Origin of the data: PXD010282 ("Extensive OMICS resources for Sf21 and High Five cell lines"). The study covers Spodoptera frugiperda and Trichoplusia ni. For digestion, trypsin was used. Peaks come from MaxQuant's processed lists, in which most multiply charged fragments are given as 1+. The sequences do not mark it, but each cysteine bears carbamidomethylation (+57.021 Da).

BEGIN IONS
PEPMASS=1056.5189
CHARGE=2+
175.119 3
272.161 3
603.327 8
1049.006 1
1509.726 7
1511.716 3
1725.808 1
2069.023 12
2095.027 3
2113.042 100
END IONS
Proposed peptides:
#1 TLGVPAQETFQTVDLWER with a sodium ion in place of a proton (+21.982 Da) (unlocalised) - 40%
#2 something else - 60%
Observed mass: 2111.023 Da
Explained peaks:
y1 175.119
b3 272.161
y4 603.327
b14 1509.726